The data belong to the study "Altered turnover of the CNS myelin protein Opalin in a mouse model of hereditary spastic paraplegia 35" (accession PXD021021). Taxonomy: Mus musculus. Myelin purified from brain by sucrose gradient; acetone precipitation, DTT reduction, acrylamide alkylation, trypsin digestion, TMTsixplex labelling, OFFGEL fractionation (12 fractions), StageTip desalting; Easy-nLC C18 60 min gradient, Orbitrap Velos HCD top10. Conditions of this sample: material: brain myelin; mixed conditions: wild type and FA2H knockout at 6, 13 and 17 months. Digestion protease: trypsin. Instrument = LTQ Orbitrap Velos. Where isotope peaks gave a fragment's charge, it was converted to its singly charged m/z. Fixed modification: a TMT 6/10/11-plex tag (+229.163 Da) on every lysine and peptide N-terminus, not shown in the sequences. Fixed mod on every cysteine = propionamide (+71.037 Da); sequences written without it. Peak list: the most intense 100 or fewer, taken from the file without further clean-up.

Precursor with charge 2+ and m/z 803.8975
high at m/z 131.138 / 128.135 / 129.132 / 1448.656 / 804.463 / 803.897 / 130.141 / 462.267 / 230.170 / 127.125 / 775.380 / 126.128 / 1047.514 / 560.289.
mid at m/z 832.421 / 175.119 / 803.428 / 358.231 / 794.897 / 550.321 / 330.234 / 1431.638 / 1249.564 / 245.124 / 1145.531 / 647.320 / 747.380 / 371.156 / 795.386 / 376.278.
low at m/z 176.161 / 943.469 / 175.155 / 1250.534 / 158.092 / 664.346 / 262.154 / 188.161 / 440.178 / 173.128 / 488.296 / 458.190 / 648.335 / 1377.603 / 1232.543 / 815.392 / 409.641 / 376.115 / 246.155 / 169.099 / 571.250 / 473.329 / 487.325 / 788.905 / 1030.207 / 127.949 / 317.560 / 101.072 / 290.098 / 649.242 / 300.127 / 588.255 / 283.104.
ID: QSDSQPASDSLSR - 0.99
PTMs: only the fixed ones; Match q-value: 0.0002; From protein: Pleckstrin homology domain-containing family A member 1 (Plekha1, Q8BUL6); Residues: 118-130; Species: Mus musculus
Labelled peaks: 131.14 -> reporter ion | 128.14 -> reporter ion | 129.13 -> reporter ion | 803.90 -> parent^2 | 130.14 -> reporter ion | 462.27 -> y4 | 230.17 -> whole tag | 127.13 -> reporter ion | 775.38 -> b5 | 126.13 -> reporter ion | 1047.51 -> y10 | 560.29 -> b3 | 832.42 -> y8 | 175.12 -> y1 | 358.23 -> b1 | 794.90 -> parent-18^2 | 330.23 -> a1 | 1249.56 -> y12 | 245.12 -> y2-17 | 1145.53 -> b9 | 647.32 -> b4 | 747.38 -> a5 | 371.16 -> int PASD | 795.39 -> parent-17^2 | 943.47 -> b7 | 158.09 -> y1-17 | 262.15 -> y2 | 458.19 -> int PASDS | 815.39 -> y8-17 | 169.10 -> int PA | 101.07 -> immonium Q | 290.10 -> int SDS